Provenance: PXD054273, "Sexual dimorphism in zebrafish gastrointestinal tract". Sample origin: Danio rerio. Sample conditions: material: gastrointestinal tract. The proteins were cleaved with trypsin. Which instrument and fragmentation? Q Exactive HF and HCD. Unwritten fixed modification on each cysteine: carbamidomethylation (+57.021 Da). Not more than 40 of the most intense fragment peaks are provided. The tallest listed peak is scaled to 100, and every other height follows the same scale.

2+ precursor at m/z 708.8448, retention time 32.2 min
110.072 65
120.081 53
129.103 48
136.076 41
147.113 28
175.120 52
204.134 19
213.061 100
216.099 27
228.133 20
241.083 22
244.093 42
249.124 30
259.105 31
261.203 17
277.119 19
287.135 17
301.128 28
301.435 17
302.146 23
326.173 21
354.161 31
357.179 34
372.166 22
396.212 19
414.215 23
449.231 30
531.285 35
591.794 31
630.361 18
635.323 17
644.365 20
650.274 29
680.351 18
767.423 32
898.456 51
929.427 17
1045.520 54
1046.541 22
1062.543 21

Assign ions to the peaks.
110.072 Imm-H, 120.081 Imm-F, 175.120 y1, 244.093 internal AGD, 354.161 b3-H2O, 357.179 internal IAGD, 372.166 b3, 531.285 y5, 591.794 y10²⁺, 630.361 y6, 635.323 y11²⁺, 650.274 b5, 767.423 y7, 898.456 y8, 1045.520 y9

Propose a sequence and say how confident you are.
FSHFMHVIAGDR
Conf.: 99%

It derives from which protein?
Adenosine deaminase (ada, Q6DG22), residues 65 to 76.

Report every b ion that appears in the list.
b3 and b5.

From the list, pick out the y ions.
y1, y5, y6, y7, y8, y9, y10 and y11.